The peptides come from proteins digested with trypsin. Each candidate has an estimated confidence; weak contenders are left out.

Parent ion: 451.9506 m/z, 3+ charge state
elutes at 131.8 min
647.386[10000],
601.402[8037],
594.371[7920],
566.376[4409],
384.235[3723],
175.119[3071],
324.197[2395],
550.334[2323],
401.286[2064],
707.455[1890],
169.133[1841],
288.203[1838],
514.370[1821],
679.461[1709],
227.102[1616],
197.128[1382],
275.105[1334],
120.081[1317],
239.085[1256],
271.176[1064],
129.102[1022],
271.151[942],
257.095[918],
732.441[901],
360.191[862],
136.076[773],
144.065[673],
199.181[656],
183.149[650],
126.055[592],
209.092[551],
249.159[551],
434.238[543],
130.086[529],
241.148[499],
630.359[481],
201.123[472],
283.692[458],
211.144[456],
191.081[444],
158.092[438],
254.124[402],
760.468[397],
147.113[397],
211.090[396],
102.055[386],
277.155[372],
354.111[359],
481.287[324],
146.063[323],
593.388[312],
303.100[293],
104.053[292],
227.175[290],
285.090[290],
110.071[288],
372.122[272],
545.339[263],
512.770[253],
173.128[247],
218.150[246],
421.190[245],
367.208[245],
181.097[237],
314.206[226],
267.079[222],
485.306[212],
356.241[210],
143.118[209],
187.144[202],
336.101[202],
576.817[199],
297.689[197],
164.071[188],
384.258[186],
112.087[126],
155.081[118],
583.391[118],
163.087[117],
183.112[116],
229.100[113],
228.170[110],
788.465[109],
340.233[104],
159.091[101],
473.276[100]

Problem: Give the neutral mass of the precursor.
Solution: 1352.830 Da, the result of (m/z minus 1.00728) times 3.

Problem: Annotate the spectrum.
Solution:
- y1+ +R, 175.119
- y2+ +I, 288.203
- y4+ +VY, 550.334
- y5+ +P, 647.386
- y5++, 324.197
- y6+ +L, 760.468
- b2+ +NR, 271.151
- b3+ +L, 384.235
- b4+ +P, 481.287
- b4++, 241.148
- b5+ +I, 594.371
- b5++, 297.689
- b6+ +L, 707.455
- y1-NH3+, 158.092
- y2-NH3+, 271.176
- y3-NH3+, 434.238
- y5-NH3+, 630.359
- b2-NH3+, 254.124
- b3-NH3+, 367.208
- a3+, 356.241
- a5+, 566.376
- a6+, 679.461
- int. PV-CO, 169.133
- int. LP-CO, 183.149
- int. PV, 197.128
- int. IL-CO, 199.181
- int. LP, 211.144
- int. IL, 227.175
- int. YI-CO, 249.159
- int. YI, 277.155
- int. PVY, 360.191
- int. LPVY, 473.276
- imm. R-NH3, 112.087
- imm. Y, 136.076

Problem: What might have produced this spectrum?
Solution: NRLPILPVYIR
Assignment confidence: almost certain
Competing matches: none

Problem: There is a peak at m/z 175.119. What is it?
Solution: That peak, m/z 175.119, is y1+: the last residue (R), charge 1+.

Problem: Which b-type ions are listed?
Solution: b2, b3, b4, b5 and b6.